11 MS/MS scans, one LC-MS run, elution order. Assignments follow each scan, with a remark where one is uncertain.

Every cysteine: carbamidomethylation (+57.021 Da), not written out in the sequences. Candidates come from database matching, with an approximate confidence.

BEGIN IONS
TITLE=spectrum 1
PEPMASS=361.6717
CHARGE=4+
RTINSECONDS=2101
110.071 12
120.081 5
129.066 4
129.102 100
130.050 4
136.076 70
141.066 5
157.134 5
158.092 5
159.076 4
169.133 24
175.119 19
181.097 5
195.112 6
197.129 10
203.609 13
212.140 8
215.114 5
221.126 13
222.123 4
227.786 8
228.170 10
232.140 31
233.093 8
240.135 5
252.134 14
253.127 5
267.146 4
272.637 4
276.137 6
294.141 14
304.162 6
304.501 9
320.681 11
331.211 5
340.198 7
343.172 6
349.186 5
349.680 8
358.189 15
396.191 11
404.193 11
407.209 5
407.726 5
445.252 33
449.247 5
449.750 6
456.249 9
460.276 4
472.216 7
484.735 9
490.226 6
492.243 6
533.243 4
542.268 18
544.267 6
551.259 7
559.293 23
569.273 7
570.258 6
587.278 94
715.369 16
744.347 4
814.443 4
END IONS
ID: EGAGEQKAEHMTR
Reliability: 0.90
Mass error: +0.3 ppm; Organism: Mus musculus
Peak annotations: 175.12 is y1+, 110.07 is imm. H, 396.19 is y10+++, 492.24 is y8-NH3++, 544.27 is y4+, 158.09 is y1-NH3+, 407.21 is y3+, 744.35 is y6+, 159.08 is a2+, 272.64 is y4++
Further peaks fit a co-eluting peptide: M[Oxidation]KQEPVKPEEGR [z=4] - 232.14 is y2+, 276.14 is b2+, 490.23 is y4+, 533.24 is b4+, 587.28 is y5+, 814.44 is y7+

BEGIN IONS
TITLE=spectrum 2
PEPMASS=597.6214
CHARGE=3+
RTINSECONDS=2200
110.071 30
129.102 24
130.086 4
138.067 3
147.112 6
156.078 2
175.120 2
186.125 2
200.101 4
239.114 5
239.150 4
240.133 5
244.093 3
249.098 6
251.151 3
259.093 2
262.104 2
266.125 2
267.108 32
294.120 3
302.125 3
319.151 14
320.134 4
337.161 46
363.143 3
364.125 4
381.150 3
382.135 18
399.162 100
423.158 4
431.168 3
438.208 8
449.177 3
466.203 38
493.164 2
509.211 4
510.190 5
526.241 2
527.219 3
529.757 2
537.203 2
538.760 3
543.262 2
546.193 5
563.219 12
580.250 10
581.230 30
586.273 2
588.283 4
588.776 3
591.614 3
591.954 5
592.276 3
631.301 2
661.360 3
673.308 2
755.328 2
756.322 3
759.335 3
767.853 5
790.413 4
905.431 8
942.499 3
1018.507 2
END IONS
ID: QKGSEENLDETREQK
Reliability: 0.90
Mass error: -1.0 ppm; Organism: Mus musculus
Peak annotations: 129.10 is y1-H2O+, 905.43 is y7+, 147.11 is y1+, 767.85 is y13++, 240.13 is b2-NH3+, 591.95 is p-NH3+++, 239.15 is b2-H2O+, 790.41 is y6+, 130.09 is y1-NH3+, 591.61 is p-H2O+++, 759.34 is y13-NH3++, 661.36 is y5+, 756.32 is b7-NH3+, 631.30 is y10++, 755.33 is b7-H2O+, 1018.51 is y8+

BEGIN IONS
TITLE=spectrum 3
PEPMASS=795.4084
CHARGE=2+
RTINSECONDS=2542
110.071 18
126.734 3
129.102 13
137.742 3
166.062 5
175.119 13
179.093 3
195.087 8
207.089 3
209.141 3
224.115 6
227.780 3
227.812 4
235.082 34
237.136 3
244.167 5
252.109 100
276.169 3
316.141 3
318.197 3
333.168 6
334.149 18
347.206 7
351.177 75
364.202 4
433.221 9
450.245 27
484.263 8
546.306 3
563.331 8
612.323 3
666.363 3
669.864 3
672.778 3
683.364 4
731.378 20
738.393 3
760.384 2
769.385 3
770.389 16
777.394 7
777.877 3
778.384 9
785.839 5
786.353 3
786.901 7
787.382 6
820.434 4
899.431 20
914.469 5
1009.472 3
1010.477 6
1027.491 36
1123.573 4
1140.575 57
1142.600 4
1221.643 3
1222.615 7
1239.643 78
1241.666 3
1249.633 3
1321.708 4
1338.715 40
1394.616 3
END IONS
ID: NHVVLQESAQHATR
Reliability: 0.99
Mass error: -3.0 ppm; Organism: Mus musculus
Peak annotations: 252.11 is b2+, 1239.64 is y11+, 351.18 is b3+, 1140.58 is y10+, 1338.72 is y12+, 1027.49 is y9+, 235.08 is b2-NH3+, 450.25 is b4+, 899.43 is y8+, 334.15 is b3-NH3+, 110.07 is imm. H, 770.39 is y7+, 175.12 is y1+, 433.22 is b4-NH3+, 563.33 is b5+, 484.26 is y4+, 1222.62 is y11-NH3+, 786.90 is p-NH3++, 347.21 is y3+, 224.12 is a2+, 1010.48 is y9-NH3+, 333.17 is b3-H2O+, 820.43 is b7+, 683.36 is y6+, 738.39 is y13++, 1009.47 is y9-H2O+, 237.14 is int. HV, 276.17 is y2+, 209.14 is int. HV-CO, 1221.64 is y11-H2O+, 612.32 is y5+, 669.86 is y12++, 546.31 is b5-NH3+

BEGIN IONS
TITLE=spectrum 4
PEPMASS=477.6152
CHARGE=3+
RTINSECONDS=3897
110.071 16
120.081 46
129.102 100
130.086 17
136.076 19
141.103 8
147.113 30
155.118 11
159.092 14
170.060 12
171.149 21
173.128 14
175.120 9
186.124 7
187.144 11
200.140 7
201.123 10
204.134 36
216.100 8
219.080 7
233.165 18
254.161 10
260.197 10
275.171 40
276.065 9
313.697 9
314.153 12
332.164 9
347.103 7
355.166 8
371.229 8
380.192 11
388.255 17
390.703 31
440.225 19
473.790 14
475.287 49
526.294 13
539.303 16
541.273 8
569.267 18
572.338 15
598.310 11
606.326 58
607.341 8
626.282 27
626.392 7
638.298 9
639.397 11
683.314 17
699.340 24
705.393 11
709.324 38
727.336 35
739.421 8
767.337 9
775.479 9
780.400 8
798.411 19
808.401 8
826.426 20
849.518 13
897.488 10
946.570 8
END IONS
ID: LKQDPPIIHELK
Reliability: 0.90
Mass error: -3.9 ppm; Organism: Mus musculus
Peak annotations: 129.10 is y1-H2O+, 147.11 is y1+, 130.09 is y1-NH3+, 110.07 is imm. H, 473.79 is y8++, 849.52 is y7+, 526.29 is y4+, 260.20 is y2+, 946.57 is y8+, 371.23 is y3-H2O+
Further peaks fit a co-eluting peptide: RPGEEGTVMSLAGK [z=3] - 204.13 is y2+, 254.16 is b2+, 275.17 is y3+, 388.26 is y4+, 440.23 is b4+, 475.29 is y5+, 569.27 is b5+, 606.33 is y6+, 705.39 is y7+, 727.34 is b7+

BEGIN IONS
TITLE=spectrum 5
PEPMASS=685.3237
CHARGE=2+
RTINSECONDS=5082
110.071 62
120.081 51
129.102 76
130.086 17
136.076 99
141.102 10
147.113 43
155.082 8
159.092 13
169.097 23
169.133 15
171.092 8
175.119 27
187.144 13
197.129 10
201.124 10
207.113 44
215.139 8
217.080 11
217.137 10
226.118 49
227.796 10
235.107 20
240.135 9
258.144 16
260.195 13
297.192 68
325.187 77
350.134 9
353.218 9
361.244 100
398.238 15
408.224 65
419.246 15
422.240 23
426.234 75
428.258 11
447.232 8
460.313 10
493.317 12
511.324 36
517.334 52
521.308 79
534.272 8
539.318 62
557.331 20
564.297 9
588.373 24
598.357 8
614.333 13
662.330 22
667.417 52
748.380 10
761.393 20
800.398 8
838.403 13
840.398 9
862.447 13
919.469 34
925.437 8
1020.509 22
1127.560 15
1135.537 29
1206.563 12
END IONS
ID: YADTGTVQDMLR
Reliability: 0.99
Mass error: -1.1 ppm; Organism: Mus musculus
Peak annotations: 136.08 is imm. Y, 207.11 is a2+, 919.47 is y8+, 1135.54 is y10+, 175.12 is y1+, 1020.51 is y9+, 662.33 is y5+, 761.39 is y6+, 235.11 is b2+, 258.14 is int. GTV, 419.25 is y3+, 862.45 is y7+, 1206.56 is y11+, 240.14 is int. GTV-H2O, 350.13 is b3+, 534.27 is y4+

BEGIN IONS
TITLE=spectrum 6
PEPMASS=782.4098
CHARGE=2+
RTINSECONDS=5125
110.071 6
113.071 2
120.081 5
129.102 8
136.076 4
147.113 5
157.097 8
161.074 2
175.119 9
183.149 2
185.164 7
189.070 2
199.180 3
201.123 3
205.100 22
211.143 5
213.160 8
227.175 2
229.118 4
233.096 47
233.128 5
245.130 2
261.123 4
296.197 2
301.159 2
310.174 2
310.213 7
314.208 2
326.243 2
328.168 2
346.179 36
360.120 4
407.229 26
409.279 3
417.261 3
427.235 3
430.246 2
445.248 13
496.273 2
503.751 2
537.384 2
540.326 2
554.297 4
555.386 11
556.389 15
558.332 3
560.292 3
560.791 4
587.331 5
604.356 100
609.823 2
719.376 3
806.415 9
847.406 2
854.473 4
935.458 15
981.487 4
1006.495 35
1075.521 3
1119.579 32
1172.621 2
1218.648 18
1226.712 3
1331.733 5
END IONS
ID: TMIVLAESDPGFKR
Reliability: 0.99
Mass error: -4.9 ppm; Organism: Mus musculus
Peak annotations: 604.36 is y5+, 233.10 is b2+, 346.18 is b3+, 1006.50 is y9+, 1119.58 is y10+, 205.10 is a2+, 1218.65 is y11+, 935.46 is y8+, 445.25 is b4+, 806.42 is y7+, 175.12 is y1+, 213.16 is int. IV, 185.16 is int. IV-CO, 120.08 is imm. F, 587.33 is y5-NH3+, 1331.73 is y12+, 560.79 is y10++ M+1, 719.38 is y6+, 560.29 is y10++, 427.24 is b4-H2O+, 558.33 is b5+, 503.75 is y9++, 245.13 is int. MI, 328.17 is b3-H2O+, 609.82 is y11++, 540.33 is b5-H2O+, 326.24 is int. IVL, 430.25 is int. PGFK

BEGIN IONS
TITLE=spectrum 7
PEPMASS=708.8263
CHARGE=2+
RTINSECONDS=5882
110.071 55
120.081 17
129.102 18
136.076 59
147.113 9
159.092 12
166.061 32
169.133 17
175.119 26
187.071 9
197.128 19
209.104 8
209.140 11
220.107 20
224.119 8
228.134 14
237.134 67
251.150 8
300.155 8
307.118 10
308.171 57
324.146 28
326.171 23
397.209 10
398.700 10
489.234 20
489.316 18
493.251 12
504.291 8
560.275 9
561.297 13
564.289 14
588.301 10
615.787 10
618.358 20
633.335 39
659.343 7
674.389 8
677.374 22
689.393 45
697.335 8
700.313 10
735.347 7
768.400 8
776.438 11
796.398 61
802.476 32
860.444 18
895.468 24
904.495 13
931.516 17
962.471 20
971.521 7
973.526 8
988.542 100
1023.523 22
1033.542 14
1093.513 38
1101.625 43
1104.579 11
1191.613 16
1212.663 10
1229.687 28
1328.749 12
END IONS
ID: WHMNLNSLMDR
Reliability: 0.99
Mass error: -4.1 ppm; Organism: Mus musculus
Peak annotations: 110.07 is imm. H, 1093.51 is y9+, 324.15 is b2+, 175.12 is y1+, 962.47 is y8+, 159.09 is imm. W, 615.79 is y10++, 700.31 is p-NH3++, 735.35 is y6+

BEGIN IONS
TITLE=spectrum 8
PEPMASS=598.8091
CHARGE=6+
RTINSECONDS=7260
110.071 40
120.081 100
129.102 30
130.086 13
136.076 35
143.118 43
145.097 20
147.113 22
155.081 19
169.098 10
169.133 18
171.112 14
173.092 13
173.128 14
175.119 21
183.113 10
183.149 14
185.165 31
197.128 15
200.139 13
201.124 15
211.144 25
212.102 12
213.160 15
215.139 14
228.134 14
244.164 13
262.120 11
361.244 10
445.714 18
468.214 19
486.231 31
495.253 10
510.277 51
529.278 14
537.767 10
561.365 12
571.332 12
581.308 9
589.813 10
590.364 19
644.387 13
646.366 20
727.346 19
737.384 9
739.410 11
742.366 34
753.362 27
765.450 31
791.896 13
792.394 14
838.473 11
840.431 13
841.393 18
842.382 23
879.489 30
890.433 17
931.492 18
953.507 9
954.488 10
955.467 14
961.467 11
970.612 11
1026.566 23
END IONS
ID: ATANNDHTVVSLACAGGHLAVVELLLAHGADPTHR
Reliability: 0.60
Peak annotations: 510.28 is y4+, 110.07 is imm. H, 753.36 is y7+, 175.12 is y1+, 145.10 is a2+, 155.08 is b2-H2O+, 445.71 is y8++, 173.09 is b2+, 961.47 is y9+
Further peaks fit a co-eluting peptide: GIFNGFSITLK [z=2] - 147.11 is y1+, 171.11 is b2+, 361.24 is y3+, 765.45 is y7+, 879.49 is y8+, 1026.57 is y9+

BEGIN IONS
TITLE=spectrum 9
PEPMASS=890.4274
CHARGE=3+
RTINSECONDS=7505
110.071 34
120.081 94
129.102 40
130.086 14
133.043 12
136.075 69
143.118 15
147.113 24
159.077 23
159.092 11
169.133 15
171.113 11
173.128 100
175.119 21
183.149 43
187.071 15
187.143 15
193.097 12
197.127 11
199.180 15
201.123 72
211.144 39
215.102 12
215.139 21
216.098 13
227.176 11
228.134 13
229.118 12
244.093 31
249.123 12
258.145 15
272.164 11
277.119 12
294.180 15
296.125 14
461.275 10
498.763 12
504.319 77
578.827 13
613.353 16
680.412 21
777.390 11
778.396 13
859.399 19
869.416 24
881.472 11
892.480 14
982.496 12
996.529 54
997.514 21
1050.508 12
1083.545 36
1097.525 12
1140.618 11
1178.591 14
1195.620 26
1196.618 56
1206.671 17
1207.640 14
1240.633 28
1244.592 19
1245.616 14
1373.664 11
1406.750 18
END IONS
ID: TVVDESENFFSAFLSPSDAHTIQK
Reliability: 0.60
Peak annotations: 173.13 is a2+, 120.08 is imm. F, 201.12 is b2+, 1196.62 is y11+, 996.53 is y9+, 129.10 is y1-H2O+, 1083.55 is y10+, 110.07 is imm. H, 147.11 is y1+, 258.15 is y2-NH3+, 130.09 is y1-NH3+, 498.76 is y9++

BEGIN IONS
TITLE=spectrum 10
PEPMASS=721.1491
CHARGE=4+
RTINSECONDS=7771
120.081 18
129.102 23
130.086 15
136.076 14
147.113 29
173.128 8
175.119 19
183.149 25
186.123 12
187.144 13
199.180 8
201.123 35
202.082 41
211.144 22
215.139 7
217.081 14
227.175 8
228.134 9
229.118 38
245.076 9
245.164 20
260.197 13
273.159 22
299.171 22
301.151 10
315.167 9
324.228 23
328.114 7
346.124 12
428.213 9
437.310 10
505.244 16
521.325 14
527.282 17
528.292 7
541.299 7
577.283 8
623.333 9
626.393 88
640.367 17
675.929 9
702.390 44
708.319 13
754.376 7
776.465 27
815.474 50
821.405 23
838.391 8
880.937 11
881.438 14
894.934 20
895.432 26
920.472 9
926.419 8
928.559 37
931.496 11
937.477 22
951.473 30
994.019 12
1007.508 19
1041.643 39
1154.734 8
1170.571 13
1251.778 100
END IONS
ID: VELNALMTDETISNVPILILGNKIDR
Reliability: 0.90
Mass error: +1.5 ppm; Organism: Mus musculus
Peak annotations: 1251.78 is y11+, 626.39 is y11++, 815.47 is y7+, 702.39 is y6+, 202.08 is int. SN, 1041.64 is y9+, 229.12 is b2+, 928.56 is y8+, 201.12 is a2+, 776.47 is y14++, 183.15 is int. PI-CO, 324.23 is int. PIL, 299.17 is int. LNA, 211.14 is int. PI, 175.12 is y1+, 640.37 is b6+, 527.28 is b5+, 521.33 is y9++, 217.08 is int. TD, 187.14 is int. TI-CO, 346.12 is int. TDE, 437.31 is int. PILI, 301.15 is int. SNV, 675.93 is y12++, 228.13 is int. LN, 428.21 is int. ELNA, 315.17 is int. ISN, 245.08 is int. DE, 1154.73 is y10+, 199.18 is int. IL-CO, 227.18 is int. IL, 215.14 is int. TI, 328.11 is int. TDE-H2O, 754.38 is b7-NH3+

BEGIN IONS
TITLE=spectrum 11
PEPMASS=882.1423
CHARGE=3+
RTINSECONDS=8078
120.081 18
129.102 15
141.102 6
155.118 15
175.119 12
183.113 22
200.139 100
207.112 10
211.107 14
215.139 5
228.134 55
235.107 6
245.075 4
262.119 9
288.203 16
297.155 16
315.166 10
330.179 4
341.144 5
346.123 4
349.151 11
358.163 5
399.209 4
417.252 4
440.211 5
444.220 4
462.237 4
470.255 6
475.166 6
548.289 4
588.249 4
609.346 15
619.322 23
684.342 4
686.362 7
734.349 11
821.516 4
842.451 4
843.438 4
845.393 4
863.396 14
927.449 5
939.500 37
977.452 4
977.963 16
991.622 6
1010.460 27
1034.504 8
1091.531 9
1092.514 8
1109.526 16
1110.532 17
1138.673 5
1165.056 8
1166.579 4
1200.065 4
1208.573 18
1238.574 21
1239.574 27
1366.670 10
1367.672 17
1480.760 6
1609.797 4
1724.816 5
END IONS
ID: ELGSAVVPQDPLNWFGILVPHSLR
Reliability: 0.60
Peak annotations: 120.08 is imm. F, 288.20 is y2+, 609.35 is y5+, 175.12 is y1+, 215.14 is a2+, 440.21 is b5-H2O+, 1138.67 is y10+
Further peaks fit a co-eluting peptide: NLSFNITEDELKEVFEDAMEIR [z=3] - 228.13 is b2+, 315.17 is b3+, 462.24 is b4+, 548.29 is y4+, 619.32 is y5+, 734.35 is y6+, 863.40 is y7+, 1010.46 is y8+, 1109.53 is y9+, 1238.57 is y10+, 1366.67 is y11+

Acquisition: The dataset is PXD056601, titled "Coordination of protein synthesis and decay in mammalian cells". Biological source: Mus musculus. FASP digestion (TCEP reduction, iodoacetamide alkylation, trypsin/LysC), C18 StageTip desalting; nanoLC on 50 cm C18 column, 150 min gradient, Orbitrap Exploris 480, data-dependent HCD acquisition, label-free quantification. Proteins were digested with trypsin. The spectra come from Orbitrap Exploris 480, and fragmentation was by HCD.